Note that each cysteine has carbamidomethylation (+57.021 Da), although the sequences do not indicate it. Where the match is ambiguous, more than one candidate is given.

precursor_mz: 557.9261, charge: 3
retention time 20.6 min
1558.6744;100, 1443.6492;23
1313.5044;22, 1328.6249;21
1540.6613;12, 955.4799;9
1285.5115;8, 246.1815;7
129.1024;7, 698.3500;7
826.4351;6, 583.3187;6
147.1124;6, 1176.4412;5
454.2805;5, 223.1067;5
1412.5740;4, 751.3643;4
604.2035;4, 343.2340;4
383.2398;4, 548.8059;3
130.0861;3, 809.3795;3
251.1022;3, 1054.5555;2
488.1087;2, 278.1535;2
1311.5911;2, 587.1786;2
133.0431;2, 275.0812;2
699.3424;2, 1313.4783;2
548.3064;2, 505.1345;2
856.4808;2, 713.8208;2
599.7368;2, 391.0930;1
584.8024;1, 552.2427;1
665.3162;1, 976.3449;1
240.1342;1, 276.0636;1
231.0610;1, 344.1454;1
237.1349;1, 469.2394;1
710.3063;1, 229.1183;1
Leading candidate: IN[Deamidated]DCNVEKDEAHVK
Est. probability: 95%
Other possibilities: n/a
Formula: C68H110N20O27S | Calculated monoisotopic mass: 1670.7570 Da | Precursor mass error: -0.3 ppm | Matched intensity: 74% | Backbone bonds with an ion: 13 of 13 | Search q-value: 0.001 | Taxon: Plasmodium falciparum | Neutral mass: 1670.756 Da | Order taken from the database: none
Interpreted peaks: {"y13": 1558.6744, "y12": 1443.6492, "y11": 1328.6249, "y13-H2O": 1540.6613, "y8": 955.4799, "y2": 246.1815, "y1-H2O": 129.1024, "y6": 698.3500, "y7": 826.4351, "y5": 583.3187, "y1": 147.1124, "y4": 454.2805, "y3": 383.2398, "y1-NH3": 130.0861, "y9": 1054.5555, "y11-NH3": 1311.5911, "immonium C(cam)": 133.0431, "int(CN)": 275.0812, "int(N[Deamidated]DCN)": 505.1345, "y12-NH3(2+)": 713.8208, "int(N[Deamidated]DC)": 391.0930, "y10(2+)": 584.8024, "p-NH3(3+)": 552.2427, "int(DC)": 276.0636, "int(N[Deamidated]D)": 231.0610, "b3": 344.1454, "int(HV)": 237.1349, "y8-H2O(2+)": 469.2394, "b2": 229.1183}

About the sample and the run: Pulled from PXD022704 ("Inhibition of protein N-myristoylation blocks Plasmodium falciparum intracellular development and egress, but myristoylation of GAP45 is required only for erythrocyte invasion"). This one is from Plasmodium falciparum 3D7. The study tests how inhibiting N-myristoyltransferase with IMP-1002 during schizogony affects protein myristoylation in synchronized blood-stage Plasmodium falciparum. Parasites were metabolically labelled with the myristic acid analogue YnMyr for 11 hours (34 to 45 hours post-invasion) in the presence of IMP-1002 or DMSO. Labelled proteins were click-tagged, enriched on neutravidin and quantified label-free, with 3 biological replicates each injected 3 times. The sample: strain: 3D7; material: schizont-stage parasites (saponin-lysed infected erythrocytes); treatment: vehicle (DMSO); time: 11 hours labelling, 34 to 45 hours post-invasion; medium: RPMI 1640 with Albumax II; extract: YnMyr-labelled proteins, neutravidin enriched. Proteolysis was carried out with trypsin. Spectra were acquired on Q Exactive.